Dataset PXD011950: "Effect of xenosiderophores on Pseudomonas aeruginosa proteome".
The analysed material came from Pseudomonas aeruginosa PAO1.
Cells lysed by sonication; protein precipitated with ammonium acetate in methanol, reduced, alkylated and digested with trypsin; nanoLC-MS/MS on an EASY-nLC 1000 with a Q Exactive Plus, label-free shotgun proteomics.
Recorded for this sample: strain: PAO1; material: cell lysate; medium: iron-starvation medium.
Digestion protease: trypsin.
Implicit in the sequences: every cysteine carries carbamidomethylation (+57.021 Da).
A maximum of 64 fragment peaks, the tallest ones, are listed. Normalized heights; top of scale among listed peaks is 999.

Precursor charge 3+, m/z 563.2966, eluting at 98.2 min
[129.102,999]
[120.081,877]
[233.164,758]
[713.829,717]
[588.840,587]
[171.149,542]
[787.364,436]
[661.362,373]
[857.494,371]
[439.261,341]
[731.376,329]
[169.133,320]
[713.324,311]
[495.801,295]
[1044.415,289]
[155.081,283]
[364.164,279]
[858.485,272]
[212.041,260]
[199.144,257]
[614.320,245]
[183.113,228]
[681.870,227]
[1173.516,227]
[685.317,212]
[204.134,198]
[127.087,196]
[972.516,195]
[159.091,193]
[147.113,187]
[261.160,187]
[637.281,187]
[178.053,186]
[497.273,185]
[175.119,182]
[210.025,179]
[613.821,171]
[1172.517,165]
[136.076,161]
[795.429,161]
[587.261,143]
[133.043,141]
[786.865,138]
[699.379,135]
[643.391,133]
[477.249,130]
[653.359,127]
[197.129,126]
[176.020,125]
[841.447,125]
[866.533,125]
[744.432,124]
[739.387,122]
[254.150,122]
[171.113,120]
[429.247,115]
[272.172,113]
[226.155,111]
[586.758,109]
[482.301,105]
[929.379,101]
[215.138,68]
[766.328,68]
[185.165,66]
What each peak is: 175.119 [y1 +R], 439.261 [y7++], 495.801 [y8++ +L], 588.840 [y9++ +W], 653.359 [y10++ +E], 681.870 [y11++ +G], 739.387 [y12++ +D], 183.113 [a2], 159.091 [imm(W)]
Assignment: [Gln->pyro-Glu]-QVDGEWLAQHRPLR
Chance of being right: 0.90
Elemental formula: C75H114N24O21 | Calculated mass: 1686.8590 Da | Precursor error: +5.3 ppm | Share of listed intensity explained: 15% | Protein: PvdL (pvdL, Q9I157) | Protein's organism: Pseudomonas aeruginosa | Precursor neutral mass: 1686.868 Da | Order taken from the database: Q1-V2, A8-L13
Probable second peptide in the scan: IFGPVKDYECLCGK, charge 3, m/z 562.61; its peaks: 147.113 [y1], 204.134 [y2], 261.160 [b2], 364.164 [y3], 477.249 [y4], 637.281 [y5], 929.379 [y7], 1044.415 [y8]